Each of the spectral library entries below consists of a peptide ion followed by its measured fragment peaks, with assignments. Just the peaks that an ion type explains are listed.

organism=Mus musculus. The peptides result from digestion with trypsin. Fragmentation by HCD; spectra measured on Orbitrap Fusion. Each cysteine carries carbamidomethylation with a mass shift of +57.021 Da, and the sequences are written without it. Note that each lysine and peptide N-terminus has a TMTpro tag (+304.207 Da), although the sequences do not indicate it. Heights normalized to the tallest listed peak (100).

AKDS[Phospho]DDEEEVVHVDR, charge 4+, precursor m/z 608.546
110.072   34 = imm(H), 175.119   63 = y1, 209.140   11 = VH-CO internal, 237.134   23 = VH internal, 263.639   60 = y4^2, 389.215   49 = y3, 404.782   31 = b2^2, 526.274   100 = y4, 554.318   25 = b5-H3PO4^2, 584.052   22 = p-H3PO4^4,
584.304   37 = p-H3PO4^4 iso1, 611.831   43 = b6-H3PO4^2, 625.341   76 = y5, 676.353   55 = b7-H3PO4^2, 724.411   46 = y6, 725.346   39 = b7^2, 740.873   28 = b8-H3PO4^2, 789.864   15 = b8^2, 805.391   79 = b9-H3PO4^2, 853.456   23 = y7,
854.923   14 = b10-H3PO4^2, 855.432   18 = b10-H3PO4^2 iso1
P(correct): 99%